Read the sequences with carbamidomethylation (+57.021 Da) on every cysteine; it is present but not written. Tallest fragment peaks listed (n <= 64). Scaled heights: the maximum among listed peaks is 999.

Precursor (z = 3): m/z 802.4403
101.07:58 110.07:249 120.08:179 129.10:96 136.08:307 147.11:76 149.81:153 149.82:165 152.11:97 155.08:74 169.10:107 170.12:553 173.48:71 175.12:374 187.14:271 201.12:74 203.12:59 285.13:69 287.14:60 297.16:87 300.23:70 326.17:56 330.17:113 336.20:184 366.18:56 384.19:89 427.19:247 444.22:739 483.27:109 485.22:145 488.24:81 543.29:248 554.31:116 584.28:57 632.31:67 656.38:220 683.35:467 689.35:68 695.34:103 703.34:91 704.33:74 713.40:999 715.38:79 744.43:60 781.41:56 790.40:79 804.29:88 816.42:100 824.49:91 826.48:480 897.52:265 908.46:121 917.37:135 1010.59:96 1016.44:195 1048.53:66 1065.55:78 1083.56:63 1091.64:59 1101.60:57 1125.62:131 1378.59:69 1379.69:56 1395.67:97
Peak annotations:
* 713.40 = y7
* 444.22 = y4
* 826.48 = y8
* 683.35 = b6
* 175.12 = y1
* 897.52 = y9
* 110.07 = immonium H
* 543.29 = y5
* 427.19 = y4-NH3
* 656.38 = y6
* 336.20 = b3
* 120.08 = immonium F
* 485.22 = HFAE internal
* 1125.62 = y11
* 908.46 = b9
* 554.31 = b5
* 330.17 = K[+86.0368]D internal
* 483.27 = b4
* 1395.67 = b13
* 1010.59 = y10
* 384.19 = PGAGT internal
* 488.24 = GTK[+86.0368]D internal
* 790.40 = b15^2
* 155.08 = PG internal
* 285.13 = HF internal
* 689.35 = b13-H2O^2
* 1048.53 = b11-H2O
* 287.14 = GAGT internal
* 781.41 = b15-H2O^2
Best candidate: VVHFAEPGAGTK[+86.0368]DLALGLVPGDR
Estimated confidence: 90%
Close rivals: none found
Elemental formula: C108H173N29O33
Backbone bonds with an ion: 14 of 22
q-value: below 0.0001
Source protein: Unconventional myosin-XVIIIa (Myo18a, Q9JMH9)
Precursor neutral mass: 2404.299 Da
Order taken from the database: V1-H3, P7-A9, G10-K12, P20-D22

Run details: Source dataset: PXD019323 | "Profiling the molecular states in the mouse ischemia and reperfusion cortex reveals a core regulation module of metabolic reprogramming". Species sampled: Mus musculus. Proteins were cut into peptides with trypsin. Instrument used: Q Exactive Plus. Fragmentation used: HCD.